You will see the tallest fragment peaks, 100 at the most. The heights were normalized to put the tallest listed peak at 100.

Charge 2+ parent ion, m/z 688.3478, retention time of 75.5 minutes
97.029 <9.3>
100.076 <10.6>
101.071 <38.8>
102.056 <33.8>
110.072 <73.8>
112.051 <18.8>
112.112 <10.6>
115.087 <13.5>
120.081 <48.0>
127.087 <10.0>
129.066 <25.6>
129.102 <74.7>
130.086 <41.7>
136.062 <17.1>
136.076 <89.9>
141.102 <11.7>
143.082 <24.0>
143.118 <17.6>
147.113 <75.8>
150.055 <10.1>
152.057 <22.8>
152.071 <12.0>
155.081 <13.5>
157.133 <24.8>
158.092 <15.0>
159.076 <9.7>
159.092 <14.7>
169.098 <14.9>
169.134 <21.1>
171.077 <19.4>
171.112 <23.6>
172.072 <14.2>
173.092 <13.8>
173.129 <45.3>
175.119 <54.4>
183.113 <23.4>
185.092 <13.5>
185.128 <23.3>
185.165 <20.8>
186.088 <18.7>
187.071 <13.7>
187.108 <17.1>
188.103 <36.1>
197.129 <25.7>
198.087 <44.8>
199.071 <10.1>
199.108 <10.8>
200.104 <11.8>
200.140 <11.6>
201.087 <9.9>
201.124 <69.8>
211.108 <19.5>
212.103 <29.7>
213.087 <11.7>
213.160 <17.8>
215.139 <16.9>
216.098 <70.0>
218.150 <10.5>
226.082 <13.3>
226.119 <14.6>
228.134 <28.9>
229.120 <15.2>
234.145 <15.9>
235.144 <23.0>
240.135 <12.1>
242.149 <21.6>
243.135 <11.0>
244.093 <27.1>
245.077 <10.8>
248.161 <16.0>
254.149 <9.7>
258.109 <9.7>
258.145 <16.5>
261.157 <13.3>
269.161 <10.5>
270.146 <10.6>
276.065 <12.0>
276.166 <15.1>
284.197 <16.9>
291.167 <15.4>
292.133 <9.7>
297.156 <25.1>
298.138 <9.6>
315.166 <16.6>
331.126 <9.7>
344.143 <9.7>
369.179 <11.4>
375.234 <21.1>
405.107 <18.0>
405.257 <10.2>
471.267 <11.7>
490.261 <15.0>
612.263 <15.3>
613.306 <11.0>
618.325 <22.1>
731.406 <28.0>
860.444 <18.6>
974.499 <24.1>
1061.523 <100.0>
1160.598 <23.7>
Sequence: NTVSNELQDVTR
Confidence: almost certain
Modifications: none
Formula: C55H94N18O23
Monoisotopic mass: 1374.6739 Da
Error: +5.2 ppm
Intensity explained: 28%
Source protein: Vesicle-trafficking protein SEC22b (sec-22, Q94241)
Residues: 135-146
Observed mass: 1374.681 Da
Peptide ends: one end was not made by the enzyme
Stretches of unproven order: N1-T2
Annotated peaks: 101.07: imm Q, 102.06: imm E, 158.09: y1-NH3, 175.12: y1, 188.10: a2, 198.09: b2-H2O, 199.07: b2-NH3, 216.10: b2, 276.17: y2, 297.16: b3-H2O, 298.14: b3-NH3, 315.17: b3, 331.13: int SNE, 375.23: y3, 490.26: y4, 618.33: y5, 731.41: y6, 860.44: y7, 974.50: y8, 1061.52: y9, 1160.60: y10

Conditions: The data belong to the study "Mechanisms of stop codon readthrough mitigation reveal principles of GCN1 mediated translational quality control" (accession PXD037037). Species in the dataset: Caenorhabditis elegans and Homo sapiens. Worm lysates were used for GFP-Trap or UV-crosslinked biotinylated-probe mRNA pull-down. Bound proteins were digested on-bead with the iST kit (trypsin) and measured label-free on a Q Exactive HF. The protease here was trypsin. Precursors were fragmented using HCD; instrument: Q Exactive HF.